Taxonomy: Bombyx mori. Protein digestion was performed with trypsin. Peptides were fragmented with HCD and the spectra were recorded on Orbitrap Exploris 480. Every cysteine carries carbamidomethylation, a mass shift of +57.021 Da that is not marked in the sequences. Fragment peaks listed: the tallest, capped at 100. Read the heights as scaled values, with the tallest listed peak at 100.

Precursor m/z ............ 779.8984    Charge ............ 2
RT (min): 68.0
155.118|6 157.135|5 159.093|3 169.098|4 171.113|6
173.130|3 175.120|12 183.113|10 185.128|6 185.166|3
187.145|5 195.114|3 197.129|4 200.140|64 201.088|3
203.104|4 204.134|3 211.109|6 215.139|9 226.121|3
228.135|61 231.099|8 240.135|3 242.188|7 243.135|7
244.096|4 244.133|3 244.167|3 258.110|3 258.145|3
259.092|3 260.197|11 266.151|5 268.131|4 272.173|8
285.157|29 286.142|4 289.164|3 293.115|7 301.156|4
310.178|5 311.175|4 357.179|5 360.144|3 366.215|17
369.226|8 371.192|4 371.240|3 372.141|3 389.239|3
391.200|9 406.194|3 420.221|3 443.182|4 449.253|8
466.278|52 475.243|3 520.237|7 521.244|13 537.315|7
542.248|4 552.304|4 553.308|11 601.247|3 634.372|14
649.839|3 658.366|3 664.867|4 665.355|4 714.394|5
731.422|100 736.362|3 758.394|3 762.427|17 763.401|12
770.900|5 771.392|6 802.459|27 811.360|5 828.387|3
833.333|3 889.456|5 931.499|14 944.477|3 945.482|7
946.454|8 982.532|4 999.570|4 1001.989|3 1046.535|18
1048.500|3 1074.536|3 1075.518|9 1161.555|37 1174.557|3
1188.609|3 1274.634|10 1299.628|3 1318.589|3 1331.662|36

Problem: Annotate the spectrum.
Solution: 175.120 [y1 +R], 272.173 [y2 +P], 369.226 [y3 +P], 466.278 [y4 +P], 537.315 [y5 +A], 634.372 [y6 +P], 731.422 [y7 +P], 366.215 [y7++], 802.459 [y8 +A], 931.499 [y9 +E], 1046.535 [y10 +D], 1161.555 [y11 +D], 1274.634 [y12 +L], 1331.662 [y13 +G], 228.135 [b2 +NL], 285.157 [b3 +G], 449.253 [y4-NH3], 714.394 [y7-NH3], 211.109 [b2-NH3], 268.131 [b3-NH3], 1075.518 [b11-H2O], 200.140 [a2], 770.900 [precursor-H2O++], 771.392 [precursor-NH3++], 169.098 [int AP], 171.113 [int LG], 195.114 [int PP], 201.088 [int EA], 266.151 [int APP], 286.142 [int GLD]

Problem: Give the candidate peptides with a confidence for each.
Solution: NLGLDDEAPPAPPPR (near certain)

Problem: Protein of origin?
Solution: C2 domain-containing protein (A0A8R2C7J3), residues 99 to 113 (not unique: other genes encoding it, 1).

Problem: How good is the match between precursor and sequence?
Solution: With a calculated m/z of 779.8966, the error comes to +2.3 ppm.

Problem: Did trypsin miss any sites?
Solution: It has none.

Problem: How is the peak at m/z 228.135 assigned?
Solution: m/z 228.135, ion b2, the first 2 residues (NL), charge 1+.